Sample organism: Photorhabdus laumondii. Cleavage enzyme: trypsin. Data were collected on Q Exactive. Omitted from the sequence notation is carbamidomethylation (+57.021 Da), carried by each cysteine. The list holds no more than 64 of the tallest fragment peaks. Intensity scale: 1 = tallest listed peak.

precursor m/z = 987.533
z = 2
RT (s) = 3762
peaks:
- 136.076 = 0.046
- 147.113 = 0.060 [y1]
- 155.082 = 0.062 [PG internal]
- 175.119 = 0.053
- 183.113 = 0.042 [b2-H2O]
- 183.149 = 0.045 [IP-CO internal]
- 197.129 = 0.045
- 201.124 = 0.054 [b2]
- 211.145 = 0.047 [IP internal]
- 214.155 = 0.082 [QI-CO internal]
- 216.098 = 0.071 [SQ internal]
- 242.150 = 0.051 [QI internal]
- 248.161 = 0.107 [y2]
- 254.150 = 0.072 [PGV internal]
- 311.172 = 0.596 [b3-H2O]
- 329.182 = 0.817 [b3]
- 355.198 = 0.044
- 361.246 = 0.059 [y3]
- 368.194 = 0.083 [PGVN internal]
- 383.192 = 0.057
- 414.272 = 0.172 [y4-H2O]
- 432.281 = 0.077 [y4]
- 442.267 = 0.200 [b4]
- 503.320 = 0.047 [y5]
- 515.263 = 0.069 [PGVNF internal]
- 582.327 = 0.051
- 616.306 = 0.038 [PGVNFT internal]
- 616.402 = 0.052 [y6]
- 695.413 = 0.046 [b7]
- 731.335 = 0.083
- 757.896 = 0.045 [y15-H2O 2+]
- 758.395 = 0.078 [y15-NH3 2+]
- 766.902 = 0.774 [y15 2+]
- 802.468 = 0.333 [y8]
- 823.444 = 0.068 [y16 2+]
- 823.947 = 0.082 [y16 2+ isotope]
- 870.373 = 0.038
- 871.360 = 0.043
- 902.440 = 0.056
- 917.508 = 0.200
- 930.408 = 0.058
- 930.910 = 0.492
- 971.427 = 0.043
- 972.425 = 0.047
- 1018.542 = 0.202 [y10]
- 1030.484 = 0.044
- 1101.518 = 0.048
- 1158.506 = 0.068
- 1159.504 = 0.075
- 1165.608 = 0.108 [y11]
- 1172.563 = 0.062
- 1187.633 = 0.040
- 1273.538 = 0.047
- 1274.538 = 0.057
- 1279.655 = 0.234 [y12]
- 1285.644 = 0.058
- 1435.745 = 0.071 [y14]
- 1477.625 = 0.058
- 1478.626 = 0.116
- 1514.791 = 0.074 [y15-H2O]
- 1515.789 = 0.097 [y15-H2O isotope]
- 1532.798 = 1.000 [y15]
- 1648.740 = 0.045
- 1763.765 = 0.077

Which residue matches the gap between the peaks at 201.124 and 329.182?
Difference 128.058, in line with glutamine (Q) (residue mass 128.059).

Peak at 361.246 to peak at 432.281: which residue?
For a gap of 71.035, the match is alanine (A), with residue mass 71.037.

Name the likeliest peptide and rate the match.
LSQIPGVNFTDGELAALTK [firm, 99%]